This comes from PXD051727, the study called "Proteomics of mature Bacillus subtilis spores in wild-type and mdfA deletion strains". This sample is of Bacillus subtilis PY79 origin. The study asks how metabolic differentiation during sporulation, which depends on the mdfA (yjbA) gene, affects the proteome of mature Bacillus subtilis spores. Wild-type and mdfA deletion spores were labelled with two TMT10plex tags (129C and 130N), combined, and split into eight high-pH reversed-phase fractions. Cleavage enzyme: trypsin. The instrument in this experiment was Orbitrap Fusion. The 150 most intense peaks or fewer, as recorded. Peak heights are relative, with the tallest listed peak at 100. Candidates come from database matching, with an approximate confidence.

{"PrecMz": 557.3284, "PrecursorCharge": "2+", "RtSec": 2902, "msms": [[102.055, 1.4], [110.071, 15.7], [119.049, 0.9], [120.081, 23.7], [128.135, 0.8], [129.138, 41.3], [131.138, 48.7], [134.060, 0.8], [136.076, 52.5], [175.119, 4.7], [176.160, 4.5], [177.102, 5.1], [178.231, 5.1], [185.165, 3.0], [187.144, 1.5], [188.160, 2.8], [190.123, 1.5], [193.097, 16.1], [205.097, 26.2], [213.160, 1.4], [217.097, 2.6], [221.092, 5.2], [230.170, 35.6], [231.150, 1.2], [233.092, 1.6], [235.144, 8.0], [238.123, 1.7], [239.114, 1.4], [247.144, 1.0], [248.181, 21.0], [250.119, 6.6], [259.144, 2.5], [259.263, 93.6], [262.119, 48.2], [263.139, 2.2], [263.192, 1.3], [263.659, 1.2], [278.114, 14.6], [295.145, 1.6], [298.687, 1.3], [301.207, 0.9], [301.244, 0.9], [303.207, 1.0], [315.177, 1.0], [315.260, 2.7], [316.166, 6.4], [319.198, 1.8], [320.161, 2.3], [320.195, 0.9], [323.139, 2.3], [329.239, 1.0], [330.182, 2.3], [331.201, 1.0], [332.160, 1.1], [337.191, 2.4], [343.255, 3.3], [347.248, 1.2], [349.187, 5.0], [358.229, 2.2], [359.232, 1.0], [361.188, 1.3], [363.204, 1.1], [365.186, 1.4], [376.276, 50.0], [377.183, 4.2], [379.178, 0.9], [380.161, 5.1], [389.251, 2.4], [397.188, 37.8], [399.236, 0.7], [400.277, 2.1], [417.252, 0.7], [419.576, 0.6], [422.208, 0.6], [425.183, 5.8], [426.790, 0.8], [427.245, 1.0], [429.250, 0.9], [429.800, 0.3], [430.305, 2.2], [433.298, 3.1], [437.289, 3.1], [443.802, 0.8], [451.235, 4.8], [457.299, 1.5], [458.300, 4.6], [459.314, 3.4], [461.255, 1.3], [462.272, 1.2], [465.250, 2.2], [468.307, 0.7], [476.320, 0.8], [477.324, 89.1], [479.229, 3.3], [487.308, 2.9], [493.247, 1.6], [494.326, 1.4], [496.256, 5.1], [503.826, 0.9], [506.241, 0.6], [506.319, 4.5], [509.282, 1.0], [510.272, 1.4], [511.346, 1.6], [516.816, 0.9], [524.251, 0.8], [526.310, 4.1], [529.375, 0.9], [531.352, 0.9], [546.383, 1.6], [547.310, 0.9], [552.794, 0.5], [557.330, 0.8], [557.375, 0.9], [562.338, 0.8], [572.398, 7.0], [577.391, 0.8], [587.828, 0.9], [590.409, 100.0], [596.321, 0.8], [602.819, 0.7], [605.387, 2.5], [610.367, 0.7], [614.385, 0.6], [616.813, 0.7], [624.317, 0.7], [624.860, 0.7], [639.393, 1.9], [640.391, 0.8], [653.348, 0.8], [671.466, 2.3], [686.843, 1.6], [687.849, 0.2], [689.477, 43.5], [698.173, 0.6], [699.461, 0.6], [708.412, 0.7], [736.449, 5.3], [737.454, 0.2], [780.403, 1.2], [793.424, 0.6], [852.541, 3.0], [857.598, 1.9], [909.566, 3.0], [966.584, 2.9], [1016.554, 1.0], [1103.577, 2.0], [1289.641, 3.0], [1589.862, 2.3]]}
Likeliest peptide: FGGYVLTK[TMT6plex] (confidence 0.99)
Mods: a TMT 6/10/11-plex tag on K8; Formula: C51[13C]4H85N10[15N]O13; Mass error: -0.9 ppm; Intensity explained: 68%; Bonds covered: 7 of 7; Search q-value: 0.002; Measured neutral mass: 1112.642 Da; Stretches of unproven order: none
Assignments: imm. F (120.08), tag reporter (128.14), tag reporter (129.14), tag reporter (131.14), imm. Y (136.08), a(2)+ (177.10), internal-VL-CO (185.17), internal-GY-CO (193.10), b(2)+ (205.10), internal-VL (213.16), internal-GY (221.09), intact tag (230.17), internal-YV-CO (235.14), b(3)+ (262.12), internal-YV (263.14), internal-GGY (278.11), internal-GYV (320.16), y(1)+ (376.28), internal-GGYV (377.18), a(4)+ (397.19), b(4)+ (425.18), y(2)-H2O+ (459.31), y(2)+ (477.32), a(5)+ (496.26), b(5)-H2O+ (506.24), b(5)+ (524.25), parent++ (557.33), y(3)-H2O+ (572.40), y(3)+ (590.41), y(4)-H2O+ (671.47), y(4)+ (689.48), y(5)+ (852.54), y(6)+ (909.57), y(7)+ (966.58)